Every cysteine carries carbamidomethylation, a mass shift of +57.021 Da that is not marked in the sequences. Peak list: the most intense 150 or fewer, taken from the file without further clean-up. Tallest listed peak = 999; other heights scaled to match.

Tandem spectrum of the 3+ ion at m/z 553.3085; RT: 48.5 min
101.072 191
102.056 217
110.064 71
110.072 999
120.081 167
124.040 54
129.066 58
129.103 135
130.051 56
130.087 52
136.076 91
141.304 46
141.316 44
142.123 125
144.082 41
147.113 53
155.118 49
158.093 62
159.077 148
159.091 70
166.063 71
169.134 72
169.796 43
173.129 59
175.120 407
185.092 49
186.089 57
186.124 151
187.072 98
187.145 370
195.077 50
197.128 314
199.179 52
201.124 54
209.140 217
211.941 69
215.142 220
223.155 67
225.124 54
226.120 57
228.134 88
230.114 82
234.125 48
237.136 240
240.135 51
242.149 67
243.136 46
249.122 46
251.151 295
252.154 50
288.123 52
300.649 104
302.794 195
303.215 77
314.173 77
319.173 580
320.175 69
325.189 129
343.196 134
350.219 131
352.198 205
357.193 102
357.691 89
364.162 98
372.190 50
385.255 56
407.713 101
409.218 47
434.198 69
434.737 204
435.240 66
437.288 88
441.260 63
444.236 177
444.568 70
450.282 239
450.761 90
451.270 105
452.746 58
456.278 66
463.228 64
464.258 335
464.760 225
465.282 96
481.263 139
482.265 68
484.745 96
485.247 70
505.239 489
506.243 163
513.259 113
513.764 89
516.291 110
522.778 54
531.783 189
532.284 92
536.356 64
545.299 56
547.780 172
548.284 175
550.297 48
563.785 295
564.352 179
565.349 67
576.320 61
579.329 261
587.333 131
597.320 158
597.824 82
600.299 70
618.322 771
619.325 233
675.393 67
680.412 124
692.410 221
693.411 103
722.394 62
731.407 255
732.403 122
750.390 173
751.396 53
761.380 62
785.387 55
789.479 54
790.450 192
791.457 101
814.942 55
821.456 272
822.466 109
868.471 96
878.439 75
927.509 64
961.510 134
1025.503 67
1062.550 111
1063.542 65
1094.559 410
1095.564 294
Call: ITLHVPEHLIADGSR [0.99]
Modified residues: none
Molecular formula: C73H120N22O22
Cleavages seen: 11 of 14
Precursor neutral mass: 1656.904 Da
Order not shown by the fragments: I1-T2, P6-E7, G13-S14
Peaks accounted for: immonium E (102.056) | immonium H (110.072) | y1-NH3 (158.093) | internal-AD-CO (159.077) | y1 (175.120) | internal-AD (187.072) | a2 (187.145) | b2-H2O (197.128) | internal-HV-CO (209.140) | b2 (215.142) | internal-LH-CO (223.155) | internal-HV (237.136) | internal-LH (251.151) | internal-LH isotope (252.154) | y3 (319.173) | y3 isotope (320.175) | internal-LHV (350.219) | internal-TLH (352.198) | internal-PEH (364.162) | y4 (434.198) | y8++ (434.737) | y8++ isotope (435.240) | a4 (437.288) | y12+++ (444.236) | y12+++ isotope (444.568) | internal-TLHV (451.270) | internal-HVPE (463.228) | b8++ (464.258) | b8++ isotope (464.760) | b4 (465.282) | y5 (505.239) | y5 isotope (506.243) | a5 (536.356) | y10++ (547.780) | y10++ isotope (548.284) | b5 (564.352) | y11++ (597.320) | y11++ isotope (597.824) | y6 (618.322) | y6 isotope (619.325) | y13++ (722.394) | y7 (731.407) | b7 (790.450) | b7 isotope (791.457) | y8 (868.471) | b8 (927.509) | y10 (1094.559) | y10 isotope (1095.564)
Looks chimeric with: LTQIETGENVTGM(ox)ELEFKR, 4+, precursor 553.53. Ions: y2 (303.215) | y3 (450.282) | y4 (579.329) | y5 (692.410) | y6 (821.456)

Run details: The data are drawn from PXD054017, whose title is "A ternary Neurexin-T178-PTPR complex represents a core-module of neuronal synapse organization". The study's record names Mus musculus and Rattus norvegicus. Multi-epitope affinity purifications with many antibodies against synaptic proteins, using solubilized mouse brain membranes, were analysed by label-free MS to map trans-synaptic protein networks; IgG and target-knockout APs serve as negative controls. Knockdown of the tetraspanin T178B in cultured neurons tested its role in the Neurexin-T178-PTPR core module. Cleavage enzyme: trypsin. Dissociation method: HCD.